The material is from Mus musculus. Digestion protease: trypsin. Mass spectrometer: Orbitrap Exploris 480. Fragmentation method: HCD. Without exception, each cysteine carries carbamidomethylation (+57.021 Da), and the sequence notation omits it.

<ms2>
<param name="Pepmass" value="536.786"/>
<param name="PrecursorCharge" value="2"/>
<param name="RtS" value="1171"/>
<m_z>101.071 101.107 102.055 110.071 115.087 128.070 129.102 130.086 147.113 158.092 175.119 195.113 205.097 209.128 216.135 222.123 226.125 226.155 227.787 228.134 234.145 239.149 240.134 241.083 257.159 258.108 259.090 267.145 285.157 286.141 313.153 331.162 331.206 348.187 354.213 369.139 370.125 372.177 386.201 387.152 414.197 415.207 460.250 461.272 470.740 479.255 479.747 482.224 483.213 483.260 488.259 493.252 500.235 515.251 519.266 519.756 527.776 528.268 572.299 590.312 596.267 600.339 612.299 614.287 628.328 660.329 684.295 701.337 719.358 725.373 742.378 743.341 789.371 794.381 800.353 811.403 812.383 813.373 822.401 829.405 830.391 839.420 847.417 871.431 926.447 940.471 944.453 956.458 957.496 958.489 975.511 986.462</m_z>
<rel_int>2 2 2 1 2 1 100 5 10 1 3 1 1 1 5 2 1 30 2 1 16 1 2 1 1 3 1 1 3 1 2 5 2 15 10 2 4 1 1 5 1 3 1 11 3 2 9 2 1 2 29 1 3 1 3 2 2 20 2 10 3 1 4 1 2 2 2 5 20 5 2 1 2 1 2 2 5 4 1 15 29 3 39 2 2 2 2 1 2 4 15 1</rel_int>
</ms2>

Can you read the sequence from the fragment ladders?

The 2+ precursor ion, m/z 536.786, has neutral mass 1071.557 Da.

y series, read from the C-terminus, beginning at water plus a proton (19.018):
y1 147.113: +128.095 = K
y2 234.145: +87.032 = S
y3 348.187: +114.042 = N
y4 461.272: +113.085 = L/I
y5 590.312: +129.040 = E
y6 719.358: +129.046 = E
y7 847.417: +128.059 = Q
y8 975.511: +128.094 = K
What remains between the final y ion and the whole peptide (MH+)? 97.05 = P

b ions, from the N-terminus, starting at a proton (1.007):
b2 226.155: +225.148 = maybe K + P; order not shown
b3 354.213: +128.058 = Q
b4 483.260: +129.047 = E
b5 612.299: +129.039 = E
b7 839.420: +227.121 = maybe A + R, or L/I + N, or Q + V; order not shown
(MH+ - H2O) less the final b ion: 215.13 = maybe K + S; order not shown

Peptide match PKQEELNSK; calc. mass 1071.556 Da. Telling L from I takes more than these masses.

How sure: almost certain
Annotation: 129.10 = y(1)-H2O, 847.42 = y(7), 226.16 = b(2), 488.26 = y(8)^2+, 830.39 = y(7)-NH3, 719.36 = y(6), 528.27 = p-NH3^2+, 234.15 = y(2), 975.51 = y(8), 829.41 = y(7)-H2O, 348.19 = y(3), 461.27 = y(4), 147.11 = y(1), 354.21 = b(3), 590.31 = y(5), 479.75 = y(8)-NH3^2+, 130.09 = y(1)-NH3, 387.15 = QEE internal, 331.16 = y(3)-NH3, 216.14 = y(2)-H2O, 612.30 = b(5), 958.49 = y(8)-NH3, 839.42 = b(7), 415.21 = y(7)-H2O^2+, 500.24 = QEEL internal, 258.11 = QE internal, 527.78 = p-H2O^2+, 957.50 = y(8)-H2O, 102.06 = Imm-E, 101.11 = Imm-K, 101.07 = Imm-Q, 572.30 = y(5)-H2O, 369.14 = QEE-H2O internal, 479.26 = y(8)-H2O^2+, 483.26 = b(4), 822.40 = b(7)-NH3, 372.18 = EEL internal, 228.13 = LN internal, 209.13 = b(2)-NH3, 386.20 = KQE internal, 257.16 = KQ internal